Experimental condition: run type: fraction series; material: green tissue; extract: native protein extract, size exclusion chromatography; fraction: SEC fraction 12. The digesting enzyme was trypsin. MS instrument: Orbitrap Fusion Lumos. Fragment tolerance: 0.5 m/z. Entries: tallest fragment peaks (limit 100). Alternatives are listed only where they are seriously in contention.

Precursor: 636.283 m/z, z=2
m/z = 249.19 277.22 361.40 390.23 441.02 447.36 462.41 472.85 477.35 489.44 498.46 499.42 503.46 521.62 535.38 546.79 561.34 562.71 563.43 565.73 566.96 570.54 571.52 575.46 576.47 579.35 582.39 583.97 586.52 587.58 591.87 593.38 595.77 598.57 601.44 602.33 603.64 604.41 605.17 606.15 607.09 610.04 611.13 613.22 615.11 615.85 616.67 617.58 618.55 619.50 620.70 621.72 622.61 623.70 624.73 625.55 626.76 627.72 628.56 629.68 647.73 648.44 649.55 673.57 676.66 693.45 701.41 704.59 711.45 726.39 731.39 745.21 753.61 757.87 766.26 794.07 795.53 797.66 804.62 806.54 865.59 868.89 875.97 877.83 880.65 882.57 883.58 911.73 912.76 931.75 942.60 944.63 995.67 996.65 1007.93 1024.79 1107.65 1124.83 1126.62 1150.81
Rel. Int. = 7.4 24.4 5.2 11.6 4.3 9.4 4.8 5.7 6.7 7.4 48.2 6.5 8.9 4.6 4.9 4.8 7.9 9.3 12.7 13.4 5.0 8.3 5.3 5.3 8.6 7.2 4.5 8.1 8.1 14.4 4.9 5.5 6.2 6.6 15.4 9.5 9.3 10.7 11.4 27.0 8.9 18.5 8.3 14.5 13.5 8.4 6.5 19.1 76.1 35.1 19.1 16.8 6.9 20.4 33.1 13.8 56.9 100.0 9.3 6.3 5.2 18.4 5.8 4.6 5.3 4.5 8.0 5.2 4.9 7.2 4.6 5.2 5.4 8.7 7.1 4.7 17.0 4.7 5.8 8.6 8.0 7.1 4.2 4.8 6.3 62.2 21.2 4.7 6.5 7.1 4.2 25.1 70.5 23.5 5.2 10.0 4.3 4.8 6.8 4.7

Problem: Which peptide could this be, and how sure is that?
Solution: FELSM(+15.99)SNGNEK - confident

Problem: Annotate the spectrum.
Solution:
m/z 627.72: prec-H2O++
m/z 995.67: y9
m/z 882.57: y8
m/z 498.46: y9++
m/z 277.22: b2
m/z 883.58: y8 M+1
m/z 648.44: y6
m/z 795.53: y7
m/z 390.23: y3 or b3
m/z 447.36: y4
m/z 865.59: b8-NH3 or y8-NH3
m/z 477.35: b4
m/z 649.55: y6 M+1
m/z 711.45: b6
m/z 693.45: b6-H2O

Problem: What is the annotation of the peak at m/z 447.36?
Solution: It is y4 at m/z 447.36: the last 4 residues (GNEK), charge 1+.

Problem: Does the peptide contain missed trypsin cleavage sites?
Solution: No missed cleavages.

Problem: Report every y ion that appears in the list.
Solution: y4, y6, y7, y8 and y9.